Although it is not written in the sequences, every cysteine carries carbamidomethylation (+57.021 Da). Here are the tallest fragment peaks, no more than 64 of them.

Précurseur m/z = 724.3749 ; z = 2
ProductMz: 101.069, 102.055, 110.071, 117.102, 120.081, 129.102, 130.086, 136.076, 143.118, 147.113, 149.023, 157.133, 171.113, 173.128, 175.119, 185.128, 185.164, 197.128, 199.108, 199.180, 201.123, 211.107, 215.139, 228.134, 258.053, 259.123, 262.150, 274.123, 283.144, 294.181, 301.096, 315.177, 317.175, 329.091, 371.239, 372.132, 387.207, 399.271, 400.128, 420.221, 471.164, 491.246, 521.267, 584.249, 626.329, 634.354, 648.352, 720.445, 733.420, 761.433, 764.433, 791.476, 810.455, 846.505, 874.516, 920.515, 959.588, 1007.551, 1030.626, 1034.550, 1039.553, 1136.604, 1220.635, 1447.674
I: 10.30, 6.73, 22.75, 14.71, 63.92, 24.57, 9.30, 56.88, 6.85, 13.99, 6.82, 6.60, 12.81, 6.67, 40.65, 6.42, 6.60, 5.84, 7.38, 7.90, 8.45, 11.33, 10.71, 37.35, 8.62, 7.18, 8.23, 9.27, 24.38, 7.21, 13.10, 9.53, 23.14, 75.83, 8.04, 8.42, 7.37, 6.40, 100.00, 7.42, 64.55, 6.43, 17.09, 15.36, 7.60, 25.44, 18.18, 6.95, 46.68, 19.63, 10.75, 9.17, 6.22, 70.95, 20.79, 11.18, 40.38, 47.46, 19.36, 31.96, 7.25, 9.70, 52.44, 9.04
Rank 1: VQWCLICIISR
Certainty: fairly high
Modifications: only the fixed ones; Molecular formula: C64H106N18O16S2; Precursor error: -8.5 ppm; Explained intensity: 18%; Species: Schistosoma mansoni; Order taken from the database: V1-Q2, C7-I9
Annotated peaks:
y9+ 1220.635
y1+ 175.119
b2+ 228.134
y8+ 1034.550
y7+ 874.516
y6+ 761.433
y5+ 648.352
b2-NH3+ 211.107
y2+ 262.150

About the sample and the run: Taxon: Schistosoma mansoni. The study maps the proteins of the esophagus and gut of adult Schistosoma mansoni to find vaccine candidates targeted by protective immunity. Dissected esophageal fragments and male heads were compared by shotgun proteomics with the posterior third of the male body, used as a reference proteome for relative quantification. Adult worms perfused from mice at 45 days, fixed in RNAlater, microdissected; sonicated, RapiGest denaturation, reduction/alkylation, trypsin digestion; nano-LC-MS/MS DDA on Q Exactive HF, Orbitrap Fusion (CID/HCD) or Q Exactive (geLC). Recorded for this sample: material: male posterior third (back end); time: adult, 45 days after mouse infection; sex: male. Proteins were proteolysed with trypsin.